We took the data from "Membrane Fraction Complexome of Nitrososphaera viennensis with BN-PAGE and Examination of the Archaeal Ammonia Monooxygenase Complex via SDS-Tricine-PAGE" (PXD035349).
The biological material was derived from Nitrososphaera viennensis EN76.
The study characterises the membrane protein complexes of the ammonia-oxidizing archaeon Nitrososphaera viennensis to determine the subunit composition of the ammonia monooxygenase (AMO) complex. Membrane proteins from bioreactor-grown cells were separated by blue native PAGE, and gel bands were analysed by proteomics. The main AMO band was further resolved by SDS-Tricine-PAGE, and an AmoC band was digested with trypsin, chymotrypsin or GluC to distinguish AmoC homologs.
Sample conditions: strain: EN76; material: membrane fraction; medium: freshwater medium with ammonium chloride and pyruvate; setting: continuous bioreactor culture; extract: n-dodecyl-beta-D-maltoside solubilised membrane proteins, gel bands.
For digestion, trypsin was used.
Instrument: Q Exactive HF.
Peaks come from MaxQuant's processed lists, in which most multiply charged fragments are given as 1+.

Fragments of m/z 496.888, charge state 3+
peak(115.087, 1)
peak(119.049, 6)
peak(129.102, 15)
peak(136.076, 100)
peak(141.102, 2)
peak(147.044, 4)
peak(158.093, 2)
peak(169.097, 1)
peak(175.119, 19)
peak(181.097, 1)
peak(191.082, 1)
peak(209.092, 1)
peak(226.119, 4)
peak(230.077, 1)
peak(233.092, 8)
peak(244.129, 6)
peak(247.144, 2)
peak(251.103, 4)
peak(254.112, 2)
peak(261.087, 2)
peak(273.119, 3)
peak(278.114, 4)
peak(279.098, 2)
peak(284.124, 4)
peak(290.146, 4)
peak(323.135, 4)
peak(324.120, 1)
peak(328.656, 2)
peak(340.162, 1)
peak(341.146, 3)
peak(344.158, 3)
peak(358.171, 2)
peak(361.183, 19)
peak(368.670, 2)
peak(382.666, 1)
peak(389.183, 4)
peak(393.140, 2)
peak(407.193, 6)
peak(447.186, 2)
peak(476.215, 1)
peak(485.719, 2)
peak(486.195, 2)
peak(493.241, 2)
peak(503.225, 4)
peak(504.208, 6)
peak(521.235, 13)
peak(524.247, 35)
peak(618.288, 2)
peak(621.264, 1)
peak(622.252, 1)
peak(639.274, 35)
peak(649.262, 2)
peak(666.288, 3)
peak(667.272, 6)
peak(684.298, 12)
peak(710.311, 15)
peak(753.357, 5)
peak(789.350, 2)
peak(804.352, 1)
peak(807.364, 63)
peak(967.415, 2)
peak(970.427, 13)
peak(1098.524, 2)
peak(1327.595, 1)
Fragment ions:
| m/z | ion |
|---|---|
| 175.119 | y1 |
| 361.183 | y3 |
| 181.097 | y3++ |
| 476.215 | y4 |
| 639.274 | y5 |
| 622.252 | b11++ |
| 158.093 | y1-NH3 |
| 344.158 | y3-NH3 |
| 621.264 | y5-H2O |
| 649.262 | b12-NH3++ |
| 389.183 | int M[+15.9949]VAA |
| 136.076 | imm. Y |
Suggested sequence: M[+15.9949]M[+15.9949]VAAGKEYDDAR
Probability correct: 90%
Other possibilities: n/a
Modifications: oxidation on M1 and oxidation on M2
Monoisotopic mass: 1487.6385 Da
Matched intensity: 39%
Bonds covered: 5 of 12
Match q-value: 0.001
Residues the ladder does not order: M1-E8